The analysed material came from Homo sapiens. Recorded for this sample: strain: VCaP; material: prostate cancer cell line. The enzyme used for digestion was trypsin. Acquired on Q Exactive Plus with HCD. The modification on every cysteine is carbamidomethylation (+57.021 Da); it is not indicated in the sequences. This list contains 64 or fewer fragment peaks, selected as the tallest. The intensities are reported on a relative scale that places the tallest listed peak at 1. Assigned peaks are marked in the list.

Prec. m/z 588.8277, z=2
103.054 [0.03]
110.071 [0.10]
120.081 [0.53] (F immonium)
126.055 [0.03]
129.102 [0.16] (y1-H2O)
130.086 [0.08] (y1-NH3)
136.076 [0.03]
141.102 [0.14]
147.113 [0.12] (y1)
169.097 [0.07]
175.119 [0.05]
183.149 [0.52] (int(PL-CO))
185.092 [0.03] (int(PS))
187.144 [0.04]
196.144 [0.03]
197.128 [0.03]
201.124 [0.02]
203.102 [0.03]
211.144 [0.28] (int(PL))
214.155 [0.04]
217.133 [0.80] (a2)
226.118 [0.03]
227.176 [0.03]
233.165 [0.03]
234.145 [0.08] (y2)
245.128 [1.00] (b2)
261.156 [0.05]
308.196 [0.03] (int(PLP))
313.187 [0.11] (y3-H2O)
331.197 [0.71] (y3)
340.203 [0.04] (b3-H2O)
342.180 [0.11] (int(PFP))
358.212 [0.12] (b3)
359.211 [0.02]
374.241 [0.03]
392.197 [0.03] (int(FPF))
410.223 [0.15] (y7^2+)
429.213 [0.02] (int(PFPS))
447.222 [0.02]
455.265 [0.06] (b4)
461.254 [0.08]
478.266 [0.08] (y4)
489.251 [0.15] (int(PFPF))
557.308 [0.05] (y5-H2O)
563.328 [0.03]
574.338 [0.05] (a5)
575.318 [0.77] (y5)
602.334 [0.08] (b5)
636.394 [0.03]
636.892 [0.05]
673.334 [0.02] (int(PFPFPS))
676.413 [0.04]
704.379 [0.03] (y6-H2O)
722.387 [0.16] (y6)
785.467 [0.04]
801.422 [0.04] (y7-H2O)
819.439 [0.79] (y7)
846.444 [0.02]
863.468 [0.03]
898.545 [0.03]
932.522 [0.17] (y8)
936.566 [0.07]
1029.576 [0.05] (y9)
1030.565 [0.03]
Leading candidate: FPLPFPFPSK (0.99)
Mods: none
Calculated mass: 1175.6379 Da
Share of listed intensity explained: 85%
Bond coverage: 9 of 9
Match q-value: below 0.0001